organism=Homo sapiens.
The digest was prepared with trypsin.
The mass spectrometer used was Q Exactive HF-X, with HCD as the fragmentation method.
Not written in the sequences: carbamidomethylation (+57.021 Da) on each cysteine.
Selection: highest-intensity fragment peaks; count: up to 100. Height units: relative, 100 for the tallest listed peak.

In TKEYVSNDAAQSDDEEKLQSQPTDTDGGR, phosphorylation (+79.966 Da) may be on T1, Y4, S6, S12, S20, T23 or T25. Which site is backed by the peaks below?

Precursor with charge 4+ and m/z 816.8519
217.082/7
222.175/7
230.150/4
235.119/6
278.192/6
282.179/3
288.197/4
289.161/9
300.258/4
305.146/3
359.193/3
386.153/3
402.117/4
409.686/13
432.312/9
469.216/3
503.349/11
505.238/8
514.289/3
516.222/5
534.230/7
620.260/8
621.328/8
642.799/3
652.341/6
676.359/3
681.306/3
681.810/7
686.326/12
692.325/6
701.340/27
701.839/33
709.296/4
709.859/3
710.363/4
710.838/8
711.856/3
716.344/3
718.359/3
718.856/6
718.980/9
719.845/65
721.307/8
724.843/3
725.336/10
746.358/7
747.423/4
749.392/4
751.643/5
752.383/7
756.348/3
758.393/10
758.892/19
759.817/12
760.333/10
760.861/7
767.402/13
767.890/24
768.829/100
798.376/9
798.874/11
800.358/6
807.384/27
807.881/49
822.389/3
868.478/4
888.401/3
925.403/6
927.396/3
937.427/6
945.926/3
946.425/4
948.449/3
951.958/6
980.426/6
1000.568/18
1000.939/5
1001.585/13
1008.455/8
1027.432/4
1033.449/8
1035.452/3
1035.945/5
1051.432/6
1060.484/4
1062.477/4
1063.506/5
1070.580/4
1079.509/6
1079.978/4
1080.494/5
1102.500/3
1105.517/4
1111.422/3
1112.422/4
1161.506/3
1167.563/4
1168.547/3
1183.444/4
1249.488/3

There is a fit between b8 at 937.427, b9 at 1008.455 and b10 at 1079.509 and S12, and none between b8 at 937.427, b9 at 1008.455 and b10 at 1079.509 and S6. When tested against b5 at 621.328, b8 at 937.427 and b9 at 1008.455, the placement at S12 holds and the placement at Y4 does not. There is a fit between y13^2 at 701.839, y17^2 at 945.926 and y10 at 1033.449 and S12, and none between y13^2 at 701.839, y17^2 at 945.926 and y10 at 1033.449 and S20. S12 is the modified position, so the peptide reads TKEYVSNDAAQS(+79.97)DDEEKLQSQPTDTDGGR.

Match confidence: 99%
Peak labels: 289.161 -> y3 | 505.238 -> y5 | 620.260 -> y6 | 721.307 -> y7 | 409.686 -> y8^2 | 946.425 -> y9 | 1033.449 -> y10 | 1161.506 -> y11 | 701.839 -> y13^2 | 888.401 -> y16^2 | 945.926 -> y17^2 | 230.150 -> b2 | 359.193 -> b3 | 621.328 -> b5 | 822.389 -> b7 | 937.427 -> b8 | 469.216 -> b8^2 | 1008.455 -> b9 | 1079.509 -> b10 | 800.358 -> y8-H2O | 980.426 -> y18-H3PO4^2 | 1079.978 -> y20-H3PO4^2 | 1062.477 -> b10-NH3